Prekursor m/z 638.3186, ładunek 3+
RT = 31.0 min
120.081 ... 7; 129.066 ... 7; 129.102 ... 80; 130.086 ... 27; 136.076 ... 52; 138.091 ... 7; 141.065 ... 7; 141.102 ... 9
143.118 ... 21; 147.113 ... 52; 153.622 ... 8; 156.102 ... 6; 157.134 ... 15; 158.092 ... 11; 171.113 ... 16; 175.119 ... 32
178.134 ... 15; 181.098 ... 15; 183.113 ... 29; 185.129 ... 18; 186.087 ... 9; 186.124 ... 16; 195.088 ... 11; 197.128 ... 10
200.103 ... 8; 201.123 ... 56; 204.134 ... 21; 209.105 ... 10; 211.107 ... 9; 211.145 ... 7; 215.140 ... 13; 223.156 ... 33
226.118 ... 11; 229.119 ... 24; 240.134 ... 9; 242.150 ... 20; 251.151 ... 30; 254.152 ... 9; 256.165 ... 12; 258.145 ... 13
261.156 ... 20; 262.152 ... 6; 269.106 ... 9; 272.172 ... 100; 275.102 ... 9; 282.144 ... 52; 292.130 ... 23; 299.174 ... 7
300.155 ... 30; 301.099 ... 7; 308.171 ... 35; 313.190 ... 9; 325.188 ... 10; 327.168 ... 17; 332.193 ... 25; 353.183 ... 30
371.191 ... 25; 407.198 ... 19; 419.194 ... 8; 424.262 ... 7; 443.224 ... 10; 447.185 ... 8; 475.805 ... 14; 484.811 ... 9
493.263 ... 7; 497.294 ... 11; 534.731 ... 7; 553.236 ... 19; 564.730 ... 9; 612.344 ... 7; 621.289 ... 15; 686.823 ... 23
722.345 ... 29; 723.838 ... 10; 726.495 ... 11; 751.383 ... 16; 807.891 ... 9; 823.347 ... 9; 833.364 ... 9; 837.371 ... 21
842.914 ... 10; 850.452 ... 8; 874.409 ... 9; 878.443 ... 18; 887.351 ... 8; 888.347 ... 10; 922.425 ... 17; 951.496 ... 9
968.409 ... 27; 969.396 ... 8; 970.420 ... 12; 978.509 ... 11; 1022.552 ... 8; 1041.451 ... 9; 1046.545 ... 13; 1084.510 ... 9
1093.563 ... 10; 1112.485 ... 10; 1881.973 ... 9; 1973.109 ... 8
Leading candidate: EVAAVAGGGGGGRPDMAQAGGK
ID confidence: 90%
Mods: none
Monoisotopic mass: 1911.9221 Da
Neutral mass: 1911.934 Da
Marked peaks: 129.102: y1-H2O; 130.086: y1-NH3; 147.113: y1; 186.087: internal AGG; 186.124: y2-H2O; 201.123: a2; 204.134: y2; 211.107: b2-H2O; 229.119: b2; 242.150: internal VAA; 261.156: y3; 282.144: b3-H2O; 299.174: internal AVAG; 300.155: b3; 313.190: internal AAVA; 332.193: y4; 353.183: b4-H2O; 371.191: b4; 443.224: y5-NH3; 621.289: y14-NH3(2+); 686.823: y16(2+); 722.345: y17(2+); 842.914: y20(2+); 874.409: y9

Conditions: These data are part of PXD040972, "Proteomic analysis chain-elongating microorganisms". Sample details: organism: Clostridium kluyveri-dominated enrichment culture; material: cell pellet; medium: mineral medium. Digestion was done with trypsin. Instrument used: Q Exactive. Fragmentation used: HCD.